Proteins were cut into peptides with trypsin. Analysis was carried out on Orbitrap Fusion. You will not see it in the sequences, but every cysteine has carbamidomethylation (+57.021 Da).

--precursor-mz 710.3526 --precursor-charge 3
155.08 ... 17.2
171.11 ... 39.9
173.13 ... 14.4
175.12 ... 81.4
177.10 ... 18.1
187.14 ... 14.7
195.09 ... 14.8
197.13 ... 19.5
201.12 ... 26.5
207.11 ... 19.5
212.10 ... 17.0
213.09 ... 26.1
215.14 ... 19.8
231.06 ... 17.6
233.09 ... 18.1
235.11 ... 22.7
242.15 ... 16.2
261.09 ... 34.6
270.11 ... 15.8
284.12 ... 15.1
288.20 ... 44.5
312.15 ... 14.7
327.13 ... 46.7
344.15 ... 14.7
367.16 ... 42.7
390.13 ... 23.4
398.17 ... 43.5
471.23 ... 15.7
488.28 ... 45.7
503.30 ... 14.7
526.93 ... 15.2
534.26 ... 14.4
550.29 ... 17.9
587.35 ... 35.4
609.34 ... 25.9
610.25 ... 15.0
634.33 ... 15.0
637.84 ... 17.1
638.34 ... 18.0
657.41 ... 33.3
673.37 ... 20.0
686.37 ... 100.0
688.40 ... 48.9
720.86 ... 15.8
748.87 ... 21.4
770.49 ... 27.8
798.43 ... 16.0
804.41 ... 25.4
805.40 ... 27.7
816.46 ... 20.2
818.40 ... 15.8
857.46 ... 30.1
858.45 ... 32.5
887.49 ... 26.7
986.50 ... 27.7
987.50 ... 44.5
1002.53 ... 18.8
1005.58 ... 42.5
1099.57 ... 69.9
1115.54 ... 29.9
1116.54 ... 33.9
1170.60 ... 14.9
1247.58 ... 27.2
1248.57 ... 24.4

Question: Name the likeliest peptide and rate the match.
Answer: {"VDISFAPGGDAPDAQTVAELR": 0.99}

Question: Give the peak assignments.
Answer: 175.12 is y1; 212.10 is internal PGG; 284.12 is internal DAP; 288.20 is y2; 327.13 is internal PGGD; 398.17 is internal PGGDA; 488.28 is y4; 550.29 is y10^2; 587.35 is y5; 634.33 is y12-H2O^2; 688.40 is y6; 748.87 is y15^2; 816.46 is y7; 887.49 is y8; 1002.53 is y9; 1099.57 is y10; 1170.60 is y11